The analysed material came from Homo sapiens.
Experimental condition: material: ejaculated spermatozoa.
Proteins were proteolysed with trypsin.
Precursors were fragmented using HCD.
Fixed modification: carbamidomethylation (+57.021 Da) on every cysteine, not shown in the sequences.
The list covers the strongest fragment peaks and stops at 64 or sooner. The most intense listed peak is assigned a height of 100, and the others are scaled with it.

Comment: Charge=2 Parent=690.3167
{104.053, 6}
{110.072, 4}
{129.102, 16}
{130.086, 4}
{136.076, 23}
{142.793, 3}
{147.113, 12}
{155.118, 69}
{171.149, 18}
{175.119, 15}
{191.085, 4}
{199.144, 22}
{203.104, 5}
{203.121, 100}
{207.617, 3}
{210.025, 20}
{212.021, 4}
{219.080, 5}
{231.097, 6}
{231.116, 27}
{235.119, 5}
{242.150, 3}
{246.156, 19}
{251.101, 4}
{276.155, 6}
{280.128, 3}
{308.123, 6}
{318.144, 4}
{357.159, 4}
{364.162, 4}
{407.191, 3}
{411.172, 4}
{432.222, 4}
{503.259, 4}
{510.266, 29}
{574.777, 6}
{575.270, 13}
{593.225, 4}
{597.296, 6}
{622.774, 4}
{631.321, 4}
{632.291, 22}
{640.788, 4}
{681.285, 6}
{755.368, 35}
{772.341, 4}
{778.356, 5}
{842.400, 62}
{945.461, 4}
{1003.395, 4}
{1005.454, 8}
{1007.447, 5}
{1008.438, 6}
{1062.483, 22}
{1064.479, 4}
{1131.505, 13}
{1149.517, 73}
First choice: VMSGYSGTSPHEK 0.99
Chemical formula: C58H90N16O21S | Calculated mass: 1378.6187 Da | Mass error: +0.1 ppm | Share of listed intensity explained: 62% | Protein: Hormone-sensitive lipase (LIPE, Q05469) | Protein positions: 270-282 | Protein's organism: Homo sapiens | Observed mass: 1378.619 Da | Residues the ladder does not order: G7-T8, P10-H11
Fragment ions: 104.053 immonium M | 110.072 immonium H | 129.102 y1-H2O | 130.086 y1-NH3 | 136.076 immonium Y | 147.113 y1 | 191.085 int. MS-CO | 203.121 a2 | 219.080 int. MS | 231.116 b2 | 235.119 int. PH | 251.101 int. YS | 276.155 y2 | 308.123 int. SGY | 318.144 b3 | 357.159 b4-H2O | 364.162 int. PHE | 510.266 y4 | 597.296 y5 | 640.788 y12 2+ | 755.368 y7 | 842.400 y8 | 1005.454 y9 | 1062.483 y10 | 1131.505 y11-H2O | 1149.517 y11